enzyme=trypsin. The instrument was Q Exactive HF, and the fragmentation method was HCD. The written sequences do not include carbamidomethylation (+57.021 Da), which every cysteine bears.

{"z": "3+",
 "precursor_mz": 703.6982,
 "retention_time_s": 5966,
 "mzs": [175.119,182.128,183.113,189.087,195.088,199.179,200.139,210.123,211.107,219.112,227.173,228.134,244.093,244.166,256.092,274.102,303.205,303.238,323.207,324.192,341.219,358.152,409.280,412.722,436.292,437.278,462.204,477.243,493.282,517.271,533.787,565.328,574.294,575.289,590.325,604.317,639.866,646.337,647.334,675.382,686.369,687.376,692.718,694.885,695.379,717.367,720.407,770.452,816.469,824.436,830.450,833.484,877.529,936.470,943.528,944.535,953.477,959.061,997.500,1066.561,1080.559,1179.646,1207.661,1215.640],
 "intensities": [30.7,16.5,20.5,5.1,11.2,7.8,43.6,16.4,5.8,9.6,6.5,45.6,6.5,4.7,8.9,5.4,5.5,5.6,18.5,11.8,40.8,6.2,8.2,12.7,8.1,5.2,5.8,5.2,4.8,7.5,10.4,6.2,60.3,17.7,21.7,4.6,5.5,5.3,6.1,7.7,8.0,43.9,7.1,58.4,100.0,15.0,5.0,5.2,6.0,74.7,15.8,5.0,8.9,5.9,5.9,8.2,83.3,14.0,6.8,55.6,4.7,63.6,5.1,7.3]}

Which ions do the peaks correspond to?
175.12  y1
517.27  y4
574.29  y5
687.38  y6
824.44  y7
412.72  y7++
953.48  y8
477.24  y8++
1066.56  y9
533.79  y9++
1179.65  y10
590.33  y10++
639.87  y11++
694.89  y12-H2O++
695.38  y12-NH3++
199.18  internal LI-CO
200.14  internal QV-CO
227.17  internal LI
228.13  internal QV
341.22  internal IQV

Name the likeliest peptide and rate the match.
DMNASAIQVLIEHIGNLDR
Estimated confidence: firm, 99%

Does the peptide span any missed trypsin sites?
None were missed.

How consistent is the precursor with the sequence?
Theoretical m/z = 703.6968, thus error = +2.1 ppm.